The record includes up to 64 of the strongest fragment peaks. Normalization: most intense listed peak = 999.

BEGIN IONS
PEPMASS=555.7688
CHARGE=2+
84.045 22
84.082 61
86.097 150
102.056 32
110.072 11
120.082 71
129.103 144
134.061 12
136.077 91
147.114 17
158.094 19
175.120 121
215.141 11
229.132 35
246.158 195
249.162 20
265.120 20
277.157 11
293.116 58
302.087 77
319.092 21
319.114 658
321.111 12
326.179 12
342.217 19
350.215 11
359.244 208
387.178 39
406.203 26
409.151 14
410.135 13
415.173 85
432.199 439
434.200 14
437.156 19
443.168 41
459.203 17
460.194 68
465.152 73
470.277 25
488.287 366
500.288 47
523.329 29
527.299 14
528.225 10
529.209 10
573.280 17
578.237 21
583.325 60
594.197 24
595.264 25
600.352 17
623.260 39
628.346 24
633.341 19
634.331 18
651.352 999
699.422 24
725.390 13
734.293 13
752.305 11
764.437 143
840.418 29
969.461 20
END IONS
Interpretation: FGGIIYLFT(ph) - 98%
Modified residues: phosphorylation on T9 | Formula: C53H76N9O15P | Error: +2.9 ppm | Matched intensity: 41% | Residues the ladder does not order: F1-I5, F8-T9
Assignments:
86.097 → imm L/I
102.056 → y1-98
120.082 → imm F
136.077 → imm Y
249.162 → internal IY-28
277.157 → internal IY
460.194 → y3
470.277 → b5-18
488.287 → b5
623.260 → y4
633.341 → b6-18
651.352 → b6
764.437 → b7

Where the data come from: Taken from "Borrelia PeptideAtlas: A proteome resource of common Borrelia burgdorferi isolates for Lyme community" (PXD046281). Organism: Borreliella burgdorferi. Recorded for this sample: run type: fraction series; strain: B31-5A4; extract: total proteome, high pH reversed-phase fractionation; fraction: fraction 13.